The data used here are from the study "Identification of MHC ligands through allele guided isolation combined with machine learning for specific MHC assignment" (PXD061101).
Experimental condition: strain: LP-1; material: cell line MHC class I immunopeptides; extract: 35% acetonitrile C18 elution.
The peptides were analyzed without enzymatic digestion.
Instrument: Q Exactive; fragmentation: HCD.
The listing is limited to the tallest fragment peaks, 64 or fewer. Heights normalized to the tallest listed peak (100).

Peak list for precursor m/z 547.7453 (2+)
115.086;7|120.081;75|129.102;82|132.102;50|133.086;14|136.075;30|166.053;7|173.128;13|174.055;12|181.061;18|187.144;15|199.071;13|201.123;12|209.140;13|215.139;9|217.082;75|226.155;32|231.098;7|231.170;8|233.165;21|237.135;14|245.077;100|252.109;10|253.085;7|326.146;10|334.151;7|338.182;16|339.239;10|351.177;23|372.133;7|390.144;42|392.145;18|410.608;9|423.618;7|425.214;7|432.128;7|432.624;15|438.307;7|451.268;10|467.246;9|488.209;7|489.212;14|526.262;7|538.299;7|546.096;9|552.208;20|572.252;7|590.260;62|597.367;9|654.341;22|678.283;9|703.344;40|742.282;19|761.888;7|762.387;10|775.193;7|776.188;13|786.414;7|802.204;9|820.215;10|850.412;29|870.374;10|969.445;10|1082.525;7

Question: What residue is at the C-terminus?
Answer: Methionine, M.

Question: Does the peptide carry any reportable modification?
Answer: Yes, it carries oxidation on M9.

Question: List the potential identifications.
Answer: DEFITVHSM(ox) (confidence 0.99)

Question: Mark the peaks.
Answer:
b2: 245.077
F immonium: 120.081
a2: 217.082
y5: 590.260
y3: 390.144
y6: 703.344
y7: 850.412
b3: 392.145
internal-TVH: 338.182
internal-IT-CO: 187.144
internal-VH: 237.135
y4: 489.212
internal-VH-CO: 209.140
internal-TV-CO: 173.128
internal-TV: 201.123
internal-ITVH: 451.268
y3-CH4SO: 326.146
internal-IT: 215.139
y7-CH4SO: 786.414
y4-CH4SO: 425.214
y2: 253.085
y5-H2O: 572.252
y1: 166.053
y3-H2O: 372.133
y5-CH4SO: 526.262